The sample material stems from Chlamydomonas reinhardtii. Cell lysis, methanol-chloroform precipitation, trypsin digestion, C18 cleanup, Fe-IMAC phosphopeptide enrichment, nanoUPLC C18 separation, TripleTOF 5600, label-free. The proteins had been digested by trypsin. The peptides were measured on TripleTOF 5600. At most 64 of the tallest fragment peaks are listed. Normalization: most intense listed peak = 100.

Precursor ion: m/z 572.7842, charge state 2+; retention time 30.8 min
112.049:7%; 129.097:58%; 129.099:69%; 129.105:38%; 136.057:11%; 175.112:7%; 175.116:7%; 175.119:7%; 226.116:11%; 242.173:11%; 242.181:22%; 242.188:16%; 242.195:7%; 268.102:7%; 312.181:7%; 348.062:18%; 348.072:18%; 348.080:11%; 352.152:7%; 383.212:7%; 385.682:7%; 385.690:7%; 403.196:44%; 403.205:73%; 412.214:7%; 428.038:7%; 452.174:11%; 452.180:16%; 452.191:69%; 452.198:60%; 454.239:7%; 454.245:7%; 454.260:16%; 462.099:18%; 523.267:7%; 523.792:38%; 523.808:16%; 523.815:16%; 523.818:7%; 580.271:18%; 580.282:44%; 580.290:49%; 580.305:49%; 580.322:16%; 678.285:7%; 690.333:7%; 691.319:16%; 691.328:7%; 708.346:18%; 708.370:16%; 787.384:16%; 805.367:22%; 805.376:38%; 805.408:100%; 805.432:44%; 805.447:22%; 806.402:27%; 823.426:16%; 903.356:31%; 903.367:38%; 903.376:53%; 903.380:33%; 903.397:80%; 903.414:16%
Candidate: LKPQGS(+79.97)AAHR (0.99)
Modified residues: phosphorylation on S6; Monoisotopic mass: 1143.5550 Da; Intensity explained: 29%; Backbone bonds with an ion: 6 of 9; Protein: cGMP-dependent protein kinase (CHLRE_12g493250v5, A8JDQ7); Residues: 317-326; Measured neutral mass: 1143.554 Da
Peak assignments:
175.119	y1
242.188	b2
312.181	y2
383.212	y3
403.205	y8-H3PO4(2+)
452.198	y8(2+)
454.245	y4
523.267	y5-H3PO4
523.792	precursor-H3PO4(2+)
580.290	y6-H3PO4
678.285	y6
691.319	b6
708.346	y7-H3PO4
805.408	y8-H3PO4
903.380	y8